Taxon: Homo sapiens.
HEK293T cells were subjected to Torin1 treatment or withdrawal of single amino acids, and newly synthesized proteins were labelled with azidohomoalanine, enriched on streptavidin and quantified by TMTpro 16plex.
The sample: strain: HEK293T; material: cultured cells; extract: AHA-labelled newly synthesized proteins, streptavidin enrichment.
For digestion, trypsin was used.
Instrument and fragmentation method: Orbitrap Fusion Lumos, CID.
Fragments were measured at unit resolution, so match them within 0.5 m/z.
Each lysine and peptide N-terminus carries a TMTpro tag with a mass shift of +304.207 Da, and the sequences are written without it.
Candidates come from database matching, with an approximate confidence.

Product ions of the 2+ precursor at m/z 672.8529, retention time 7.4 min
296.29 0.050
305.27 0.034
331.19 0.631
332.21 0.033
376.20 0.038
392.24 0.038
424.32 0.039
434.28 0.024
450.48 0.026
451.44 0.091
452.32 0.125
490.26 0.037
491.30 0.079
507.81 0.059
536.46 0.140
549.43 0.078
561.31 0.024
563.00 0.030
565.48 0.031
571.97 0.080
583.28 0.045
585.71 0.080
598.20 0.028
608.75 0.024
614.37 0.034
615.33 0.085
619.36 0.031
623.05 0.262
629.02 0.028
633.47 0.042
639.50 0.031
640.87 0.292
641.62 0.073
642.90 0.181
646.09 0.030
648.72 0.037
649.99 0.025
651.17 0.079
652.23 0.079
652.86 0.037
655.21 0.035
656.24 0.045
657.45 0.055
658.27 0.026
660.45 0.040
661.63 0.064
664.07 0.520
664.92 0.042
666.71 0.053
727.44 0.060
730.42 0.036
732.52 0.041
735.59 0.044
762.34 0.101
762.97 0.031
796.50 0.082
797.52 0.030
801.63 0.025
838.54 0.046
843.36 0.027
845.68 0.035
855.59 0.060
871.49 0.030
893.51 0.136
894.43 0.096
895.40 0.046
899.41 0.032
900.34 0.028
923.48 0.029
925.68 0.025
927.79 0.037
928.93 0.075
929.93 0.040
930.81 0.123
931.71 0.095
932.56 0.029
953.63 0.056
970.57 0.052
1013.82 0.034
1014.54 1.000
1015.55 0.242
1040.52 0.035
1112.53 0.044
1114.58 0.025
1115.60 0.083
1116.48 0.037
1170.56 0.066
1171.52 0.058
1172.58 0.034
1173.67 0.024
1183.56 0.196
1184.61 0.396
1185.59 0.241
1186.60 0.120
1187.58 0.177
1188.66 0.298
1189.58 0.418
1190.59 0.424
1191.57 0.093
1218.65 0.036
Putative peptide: FYFHDGVR (very high, 99%)
Modifications: only the fixed ones
Theoretical neutral mass: 1343.6947 Da
Share of listed intensity explained: 35%
Bonds covered: 7 of 7
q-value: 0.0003
Source protein: Importin-5 (IPO5, O00410)
Neutral mass: 1343.691 Da
Fragment matches: {"1014.54": "b(5)", "331.19": "y(3)", "664.07": "precursor-H2O 2+", "1015.55": "b(5) isotope", "536.46": "b(6) 2+", "893.51": "y(7)", "452.32": "b(1)", "762.34": "b(3)", "894.43": "y(7) isotope", "615.33": "b(2)", "1170.56": "b(7)", "1171.52": "b(7) isotope", "583.28": "y(5)", "424.32": "a(1)", "730.42": "y(6)", "899.41": "b(4)", "871.49": "a(4)"}